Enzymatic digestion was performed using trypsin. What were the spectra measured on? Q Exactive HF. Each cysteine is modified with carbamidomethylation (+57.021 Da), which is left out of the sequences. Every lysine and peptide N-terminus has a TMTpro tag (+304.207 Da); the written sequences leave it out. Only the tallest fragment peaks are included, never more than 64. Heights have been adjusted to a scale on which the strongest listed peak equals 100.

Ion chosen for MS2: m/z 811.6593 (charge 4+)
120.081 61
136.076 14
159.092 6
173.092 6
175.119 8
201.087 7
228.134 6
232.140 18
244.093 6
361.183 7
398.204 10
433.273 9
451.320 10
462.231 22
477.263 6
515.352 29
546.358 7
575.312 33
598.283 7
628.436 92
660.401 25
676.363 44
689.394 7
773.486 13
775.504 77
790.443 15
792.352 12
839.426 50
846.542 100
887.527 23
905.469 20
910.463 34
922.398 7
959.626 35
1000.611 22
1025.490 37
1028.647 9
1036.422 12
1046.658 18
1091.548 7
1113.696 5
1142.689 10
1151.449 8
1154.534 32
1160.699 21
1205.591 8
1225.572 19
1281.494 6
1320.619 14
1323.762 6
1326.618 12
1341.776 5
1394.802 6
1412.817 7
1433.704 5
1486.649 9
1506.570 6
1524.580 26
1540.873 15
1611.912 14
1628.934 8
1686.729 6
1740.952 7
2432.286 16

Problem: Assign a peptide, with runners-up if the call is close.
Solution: PIIFALSNPTAQAECTAEDAYTLTEGR
Match probability: 0.99

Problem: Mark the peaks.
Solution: b5 (846.542), b3 (628.436), b4 (775.504), imm(F) (120.081), y7 (839.426), y6 (676.363), y9 (1025.490), b6 (959.626), y8 (910.463), y5 (575.312), y10 (1154.534), b2 (515.352), y4 (462.231), b8 (1160.699), y11 (1225.572), y2 (232.140), b7 (1046.658), b12-NH3 (1540.873), imm(Y) (136.076), b13-NH3 (1611.912), y12 (1326.618), b8-H2O (1142.689), internal-PTAQ (398.204), y13 (1486.649), b7-H2O (1028.647), y1 (175.119), b13 (1628.934), y3 (361.183), b14-NH3 (1740.952), internal-PTAQAE (598.283), b11-NH3 (1412.817), internal-AE (201.087), internal-TA (173.092), y15 (1686.729), b10-NH3 (1341.776)

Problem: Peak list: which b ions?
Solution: b2, b3, b4, b5, b6, b7, b8 and b13.